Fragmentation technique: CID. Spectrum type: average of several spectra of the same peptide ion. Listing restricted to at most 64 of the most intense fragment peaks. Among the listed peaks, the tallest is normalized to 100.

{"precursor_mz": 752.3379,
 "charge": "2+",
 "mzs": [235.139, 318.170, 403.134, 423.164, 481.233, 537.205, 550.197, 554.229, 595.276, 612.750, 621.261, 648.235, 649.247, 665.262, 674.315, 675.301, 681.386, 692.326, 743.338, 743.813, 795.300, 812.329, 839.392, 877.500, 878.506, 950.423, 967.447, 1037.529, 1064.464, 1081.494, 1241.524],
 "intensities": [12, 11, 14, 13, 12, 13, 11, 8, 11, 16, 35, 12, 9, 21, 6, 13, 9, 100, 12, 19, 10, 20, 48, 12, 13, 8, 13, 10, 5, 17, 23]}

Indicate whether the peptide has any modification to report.
Yes: carbamidomethylation on C3.

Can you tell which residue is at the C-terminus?
K = lysine.

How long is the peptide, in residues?
12 residues in total.

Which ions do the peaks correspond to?
318.17 -> y3 +GNK; 481.23 -> y4 +Y; 595.28 -> y5 +N; 692.33 -> y6 +P; 839.39 -> y7 +F; 967.45 -> y8 +Q; 1081.49 -> y9 +N; 1241.52 -> y10 +C(cam); 621.26 -> y10++; 423.16 -> b3 +YVC(cam); 537.21 -> b4 +N; 665.26 -> b5 +Q; 812.33 -> b6 +F; 675.30 -> y6-NH3; 950.42 -> y8-NH3; 1064.46 -> y9-NH3; 612.75 -> y10-NH3++; 648.24 -> b5-NH3; 795.30 -> b6-NH3; 235.14 -> a2; 743.81 -> precursor-NH3++; 403.13 -> int. C(cam)NQ; 550.20 -> int. C(cam)NQF; 649.25 -> b5-NH3 M+1

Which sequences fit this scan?
YVC(cam)NQFPNYGNK
Match confidence: very strong, 99%

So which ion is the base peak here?
That's y6 at m/z 692.326, in other words the last 6 residues (PNYGNK), charge 1+.

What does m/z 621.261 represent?
m/z 621.261 is y10++: the last 10 residues (CNQFPNYGNK), charge 2+.

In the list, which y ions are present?
y3, y4, y5, y6, y7, y8, y9 and y10.